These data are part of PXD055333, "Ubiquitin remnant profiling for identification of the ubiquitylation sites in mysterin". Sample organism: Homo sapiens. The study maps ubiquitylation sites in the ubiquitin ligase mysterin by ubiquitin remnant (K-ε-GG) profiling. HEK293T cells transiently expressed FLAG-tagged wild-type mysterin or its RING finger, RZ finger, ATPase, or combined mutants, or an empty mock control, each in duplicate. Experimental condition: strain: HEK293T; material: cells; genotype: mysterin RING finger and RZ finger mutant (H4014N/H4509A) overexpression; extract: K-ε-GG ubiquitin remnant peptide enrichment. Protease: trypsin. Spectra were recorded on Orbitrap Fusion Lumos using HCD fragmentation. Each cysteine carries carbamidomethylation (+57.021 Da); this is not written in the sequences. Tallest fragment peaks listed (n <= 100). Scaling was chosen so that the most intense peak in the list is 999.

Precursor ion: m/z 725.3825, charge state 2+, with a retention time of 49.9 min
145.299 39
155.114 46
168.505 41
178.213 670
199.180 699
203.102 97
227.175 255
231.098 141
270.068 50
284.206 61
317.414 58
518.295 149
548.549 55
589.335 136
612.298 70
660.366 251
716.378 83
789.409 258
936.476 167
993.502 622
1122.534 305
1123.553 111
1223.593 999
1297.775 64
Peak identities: a2 = 199.180, int TE-CO = 203.102, b2 = 227.175, int TE = 231.098, y3 = 518.295, y4 = 589.335, y10^2+ = 612.298, y5 = 660.366, p-H2O^2+ = 716.378, y6 = 789.409, y7 = 936.476, y8 = 993.502, y9 = 1122.534, y10 = 1223.593
Best candidate: IITEGFEAAK(gg)EK
Confidence: probable
Other candidates: IITEGFEAAKEK(gg) [outside chance]
Too few site-determining ions to place the modification firmly.
Elemental formula: C64H104N16O22
Error: -0.5 ppm
Matched intensity: 78%
Cleavages seen: 8 of 11
Protein's organism: Homo sapiens
Order not shown by the fragments: K10-K12